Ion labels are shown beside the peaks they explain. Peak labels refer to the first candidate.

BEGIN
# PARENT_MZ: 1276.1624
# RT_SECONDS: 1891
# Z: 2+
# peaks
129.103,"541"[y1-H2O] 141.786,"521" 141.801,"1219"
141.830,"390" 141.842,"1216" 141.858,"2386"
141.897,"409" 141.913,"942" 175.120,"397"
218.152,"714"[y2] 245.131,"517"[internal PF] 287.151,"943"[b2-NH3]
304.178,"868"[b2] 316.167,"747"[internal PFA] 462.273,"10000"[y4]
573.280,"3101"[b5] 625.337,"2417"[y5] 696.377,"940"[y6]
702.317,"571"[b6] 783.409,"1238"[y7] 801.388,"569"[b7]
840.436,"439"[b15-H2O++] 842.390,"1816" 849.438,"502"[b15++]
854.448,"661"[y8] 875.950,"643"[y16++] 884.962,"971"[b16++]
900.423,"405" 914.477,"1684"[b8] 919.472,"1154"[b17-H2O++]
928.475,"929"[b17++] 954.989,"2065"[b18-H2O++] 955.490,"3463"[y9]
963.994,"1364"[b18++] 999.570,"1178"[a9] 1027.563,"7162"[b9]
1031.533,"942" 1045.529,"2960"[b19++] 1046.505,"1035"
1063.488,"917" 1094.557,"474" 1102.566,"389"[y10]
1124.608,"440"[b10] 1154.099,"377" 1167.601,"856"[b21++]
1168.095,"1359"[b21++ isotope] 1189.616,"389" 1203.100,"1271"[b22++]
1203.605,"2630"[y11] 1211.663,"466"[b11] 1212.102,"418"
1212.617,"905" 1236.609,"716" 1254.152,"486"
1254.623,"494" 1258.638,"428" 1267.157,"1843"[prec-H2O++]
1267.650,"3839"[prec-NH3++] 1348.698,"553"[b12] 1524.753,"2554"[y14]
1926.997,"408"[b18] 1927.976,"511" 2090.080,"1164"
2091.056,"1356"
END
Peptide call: FRPGDEVIIPSHTFTASAYPFAK (prob. 99%)
Mods: none
Theoretical neutral mass: 2550.2907 Da
Error: +7.7 ppm
Intensity explained: 76%
Cleavages seen: 18 of 22
Precursor neutral mass: 2550.310 Da

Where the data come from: Species in the dataset: Nitratidesulfovibrio vulgaris str. Hildenborough and Methanococcus maripaludis S2. Sample details: material: whole cells; medium: CCMA medium, anaerobic, 37 °C; time: stationary phase. Protease used: trypsin. Run on Orbitrap Exploris 480, fragmented with HCD.